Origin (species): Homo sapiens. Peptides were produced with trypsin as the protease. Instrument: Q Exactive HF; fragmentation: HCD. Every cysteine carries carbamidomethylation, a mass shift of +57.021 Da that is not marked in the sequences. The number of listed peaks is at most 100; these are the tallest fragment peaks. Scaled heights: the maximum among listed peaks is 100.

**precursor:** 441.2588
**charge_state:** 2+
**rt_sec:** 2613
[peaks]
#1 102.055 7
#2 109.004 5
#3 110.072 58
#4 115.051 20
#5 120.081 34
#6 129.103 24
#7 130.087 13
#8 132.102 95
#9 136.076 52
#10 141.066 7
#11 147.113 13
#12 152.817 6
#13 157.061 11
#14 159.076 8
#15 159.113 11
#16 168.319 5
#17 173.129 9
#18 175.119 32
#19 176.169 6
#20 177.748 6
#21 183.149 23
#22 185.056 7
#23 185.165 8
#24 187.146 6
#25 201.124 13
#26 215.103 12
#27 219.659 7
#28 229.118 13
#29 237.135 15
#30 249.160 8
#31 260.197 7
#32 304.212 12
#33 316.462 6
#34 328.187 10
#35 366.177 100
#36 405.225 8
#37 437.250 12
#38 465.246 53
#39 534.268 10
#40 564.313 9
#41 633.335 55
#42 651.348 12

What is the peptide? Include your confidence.
VEHVVSVL
Confidence: 99%

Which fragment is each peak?
imm E (102.055), imm H (110.072), y1 (132.102), a2 (201.124), b2 (229.118), int. HV (237.135), b3 (366.177), a4 (437.250), b4 (465.246), b5 (564.313), b6-H2O (633.335), b6 (651.348)

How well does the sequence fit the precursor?
Theory gives m/z 441.2582; the error is then +1.4 ppm.

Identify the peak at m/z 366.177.
Ion: b3. m/z: 366.177. Corresponds to the first 3 residues (VEH), charge 1+.

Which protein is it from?
UDP-glucose:glycoprotein glucosyltransferase 1 (UGGT1, Q9NYU2), residues 586 to 593.